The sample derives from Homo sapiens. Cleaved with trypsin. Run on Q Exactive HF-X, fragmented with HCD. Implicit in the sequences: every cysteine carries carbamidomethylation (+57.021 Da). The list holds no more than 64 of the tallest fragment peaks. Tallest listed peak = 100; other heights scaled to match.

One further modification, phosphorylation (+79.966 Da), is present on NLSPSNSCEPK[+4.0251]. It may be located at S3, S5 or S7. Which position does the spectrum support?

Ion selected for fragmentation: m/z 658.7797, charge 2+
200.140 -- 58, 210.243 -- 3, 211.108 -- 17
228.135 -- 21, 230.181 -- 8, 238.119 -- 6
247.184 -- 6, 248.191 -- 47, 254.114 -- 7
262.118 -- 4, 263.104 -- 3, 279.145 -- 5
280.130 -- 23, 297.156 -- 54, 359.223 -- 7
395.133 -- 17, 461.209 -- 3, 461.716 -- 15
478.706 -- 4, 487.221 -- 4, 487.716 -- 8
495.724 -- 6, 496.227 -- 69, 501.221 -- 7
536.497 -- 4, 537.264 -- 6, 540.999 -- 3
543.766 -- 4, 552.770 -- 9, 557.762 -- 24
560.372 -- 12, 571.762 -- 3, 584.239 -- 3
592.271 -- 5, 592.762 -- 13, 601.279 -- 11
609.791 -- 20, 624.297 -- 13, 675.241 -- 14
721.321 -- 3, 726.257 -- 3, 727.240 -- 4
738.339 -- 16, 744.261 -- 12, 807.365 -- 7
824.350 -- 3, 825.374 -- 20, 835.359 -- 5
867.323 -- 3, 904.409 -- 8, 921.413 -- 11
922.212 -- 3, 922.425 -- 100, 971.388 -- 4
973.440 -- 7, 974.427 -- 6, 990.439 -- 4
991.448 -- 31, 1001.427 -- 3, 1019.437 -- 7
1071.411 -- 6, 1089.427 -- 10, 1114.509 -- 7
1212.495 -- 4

The site of modification is S3; the peptide is NLS[+79.9663]PSNSCEPK[+4.0251]. Modification at S3 explains b3 at 395.133, y7 at 825.374 and y8 at 922.425; modification at S5 does not. b3 at 395.133, y7 at 825.374 and y8 at 922.425 can be matched with the modification on S3, but not with it on S7.

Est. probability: 0.99
Ion assignments: 200.140 is a2; 211.108 is b2-NH3; 228.135 is b2; 230.181 is y2-H2O; 248.191 is y2; 297.156 is b3-H3PO4; 359.223 is y3-H2O; 395.133 is b3; 461.716 is y8²⁺; 496.227 is y9-H3PO4²⁺; 537.264 is y4; 552.770 is y10-H3PO4²⁺; 609.791 is precursor-H3PO4²⁺; 624.297 is y5; 675.241 is PSNSCE internal; 738.339 is y6; 807.365 is y7-H2O; 825.374 is y7; 904.409 is y8-H2O; 922.425 is y8; 971.388 is b9-H3PO4; 991.448 is y9-H3PO4; 1071.411 is y9-H2O; 1089.427 is y9